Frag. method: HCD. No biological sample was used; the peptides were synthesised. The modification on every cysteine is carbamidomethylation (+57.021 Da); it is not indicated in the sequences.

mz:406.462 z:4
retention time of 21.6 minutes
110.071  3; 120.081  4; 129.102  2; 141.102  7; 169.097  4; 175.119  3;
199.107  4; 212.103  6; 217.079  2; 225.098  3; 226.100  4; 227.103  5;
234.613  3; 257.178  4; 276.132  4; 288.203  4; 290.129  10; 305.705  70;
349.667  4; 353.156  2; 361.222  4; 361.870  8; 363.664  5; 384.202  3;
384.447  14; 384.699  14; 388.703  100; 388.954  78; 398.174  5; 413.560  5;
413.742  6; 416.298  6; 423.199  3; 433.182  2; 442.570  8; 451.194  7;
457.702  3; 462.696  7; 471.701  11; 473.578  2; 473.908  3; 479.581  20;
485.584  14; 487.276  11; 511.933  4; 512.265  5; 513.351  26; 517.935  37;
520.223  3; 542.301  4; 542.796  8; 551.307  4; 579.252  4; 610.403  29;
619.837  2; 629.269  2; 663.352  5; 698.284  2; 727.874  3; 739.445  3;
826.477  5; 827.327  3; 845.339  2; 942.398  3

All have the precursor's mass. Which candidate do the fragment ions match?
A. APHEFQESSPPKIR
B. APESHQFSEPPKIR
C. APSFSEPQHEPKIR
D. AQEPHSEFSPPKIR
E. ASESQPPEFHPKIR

B
b and y ions with a match: 11 for A, 20 for B, 9 for C, 9 for D and 6 for E.

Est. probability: 0.99
Annotation: 388.70 y_13++++; 388.95 y_13++++ isotope; 305.71 y_5++; 517.94 y_13+++; 610.40 y_5; 513.35 y_4; 485.58 y_12+++; 487.28 y_8++; 442.57 y_11+++; 542.80 y_9-NH3++; 451.19 PESH internal; 141.10 a_2; 416.30 y_3; 413.74 y_7++; 413.56 y_10+++; 663.35 y_11++; 826.48 y_7; 227.10 PE internal; 542.30 y_9-H2O++; 120.08 immonium F; 257.18 y_4++; 551.31 y_9++; 199.11 PE-CO internal; 288.20 y_2; 579.25 PESHQ internal; 361.22 y_6-H2O++; 276.13 QF internal; 169.10 b_2; 175.12 y_1; 727.87 y_12++; 110.07 immonium H; 225.10 SH internal; 739.45 y_6; 619.84 y_10++; 353.16 SHQ internal